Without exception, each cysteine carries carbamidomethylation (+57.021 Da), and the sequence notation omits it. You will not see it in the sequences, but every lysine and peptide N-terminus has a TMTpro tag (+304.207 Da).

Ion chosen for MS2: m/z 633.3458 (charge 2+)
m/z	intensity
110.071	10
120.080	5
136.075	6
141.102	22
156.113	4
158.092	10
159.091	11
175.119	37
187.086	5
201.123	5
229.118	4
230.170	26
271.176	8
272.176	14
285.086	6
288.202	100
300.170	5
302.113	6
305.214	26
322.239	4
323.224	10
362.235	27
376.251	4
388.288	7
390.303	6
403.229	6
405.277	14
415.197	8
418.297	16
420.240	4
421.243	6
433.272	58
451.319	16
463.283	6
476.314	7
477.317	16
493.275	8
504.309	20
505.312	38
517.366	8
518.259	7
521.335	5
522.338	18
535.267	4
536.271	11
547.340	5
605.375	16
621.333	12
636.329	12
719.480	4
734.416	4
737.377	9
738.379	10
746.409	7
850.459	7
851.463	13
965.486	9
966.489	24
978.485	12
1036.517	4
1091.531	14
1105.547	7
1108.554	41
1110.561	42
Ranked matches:
1. GMQLEDLR (confidence 0.99)
Chemical formula: C47[13C]7H93N13[15N]2O17S; Monoisotopic mass: 1264.6770 Da; Precursor error: +0.0 ppm; Intensity explained: 28%; Protein: NF-kappa-B essential modulator (Ikbkg, O88522); Location: 250-257; Neutral mass: 1264.677 Da
Peak assignments:
ion	m/z
y1-NH3	158.092
y1	175.119
y2-NH3	271.176
y2	288.202
tag ion	305.214
b1	362.235
y3	403.229
b2	493.275
b3	621.333
b4	734.416
b6	978.485

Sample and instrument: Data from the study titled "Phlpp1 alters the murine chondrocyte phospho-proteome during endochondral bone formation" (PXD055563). The sample under study is from Mus musculus. The sample: material: chondrocytes; extract: total protein (unenriched); fraction: 10. Proteins were subjected to digestion with trypsin. The experiment used Orbitrap Fusion Lumos as its mass spectrometer.